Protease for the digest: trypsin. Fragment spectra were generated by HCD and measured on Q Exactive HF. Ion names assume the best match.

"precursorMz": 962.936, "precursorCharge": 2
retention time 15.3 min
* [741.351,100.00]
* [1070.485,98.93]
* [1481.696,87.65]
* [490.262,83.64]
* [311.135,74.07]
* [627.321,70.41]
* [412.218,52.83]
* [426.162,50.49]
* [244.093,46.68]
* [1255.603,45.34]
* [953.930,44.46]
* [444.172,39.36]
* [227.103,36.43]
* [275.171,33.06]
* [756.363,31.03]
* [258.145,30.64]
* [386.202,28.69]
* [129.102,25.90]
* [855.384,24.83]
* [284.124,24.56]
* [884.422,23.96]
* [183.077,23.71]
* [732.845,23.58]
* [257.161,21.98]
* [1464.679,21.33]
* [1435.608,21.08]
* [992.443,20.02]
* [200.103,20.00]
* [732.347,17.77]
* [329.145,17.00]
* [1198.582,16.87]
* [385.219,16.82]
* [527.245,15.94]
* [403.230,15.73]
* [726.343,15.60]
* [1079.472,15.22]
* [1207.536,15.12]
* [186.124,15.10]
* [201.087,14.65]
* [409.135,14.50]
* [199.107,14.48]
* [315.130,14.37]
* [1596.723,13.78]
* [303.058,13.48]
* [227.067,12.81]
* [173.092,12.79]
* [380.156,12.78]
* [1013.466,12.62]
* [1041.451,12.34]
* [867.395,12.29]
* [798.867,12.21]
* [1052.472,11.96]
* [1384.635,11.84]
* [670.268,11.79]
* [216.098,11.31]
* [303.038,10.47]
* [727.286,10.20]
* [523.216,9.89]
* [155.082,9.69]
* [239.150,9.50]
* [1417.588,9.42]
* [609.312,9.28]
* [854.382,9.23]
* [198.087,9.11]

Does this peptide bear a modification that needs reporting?
Nope.

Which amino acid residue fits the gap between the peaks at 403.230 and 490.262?
The residue matching the gap of 87.032 is serine (S), residue mass 87.032.

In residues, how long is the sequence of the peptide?
A total of 17 residues.

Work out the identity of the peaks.
y1-H2O = 129.102, a2 = 173.092, b2-H2O = 183.077, internal GK = 186.124, internal SQ-H2O = 198.087, internal PE-CO = 199.107, internal AQ = 200.103, b2 = 201.087, internal SQ = 216.098, internal PE = 227.103, internal QD = 244.093, y2-H2O = 257.161, y2-NH3 = 258.145, y2 = 275.171, internal PEG = 284.124, b3-H2O = 311.135, internal AQD = 315.130, b3 = 329.145, y3-H2O = 385.219, y3-NH3 = 386.202, y3 = 403.230, internal PEGK = 412.218, b4-H2O = 426.162, b4 = 444.172, y4 = 490.262, b5-H2O = 523.216, y5-H2O = 609.312, y5 = 627.321, b6 = 670.268, b7 = 727.286, y13-H2O^2 = 732.347, y13-NH3^2 = 732.845, y13^2 = 741.351, y6 = 756.363, y14^2 = 798.867, y15-NH3^2 = 854.382, b8 = 855.384, y7-NH3 = 867.395, y7 = 884.422, p-H2O^2 = 953.930, y8 = 1013.466, b10 = 1041.451, y9-H2O = 1052.472, y9 = 1070.485, y10 = 1198.582, y11 = 1255.603, y12 = 1384.635, b13-H2O = 1417.588, b13 = 1435.608, y13-NH3 = 1464.679, y13 = 1481.696, y14 = 1596.723

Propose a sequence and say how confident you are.
EAQDPEGKGEQEHSQQK - 99%

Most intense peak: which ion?
That's y13^2 at m/z 741.351, in other words the last 13 residues (PEGKGEQEHSQQK), charge 2+.

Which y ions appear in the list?
y2, y3, y4, y5, y6, y7, y8, y9, y10, y11, y12, y13 and y14.

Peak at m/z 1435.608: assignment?
The annotation at m/z 1435.608 is b13, which stands for the first 13 residues (EAQDPEGKGEQEH), charge 1+.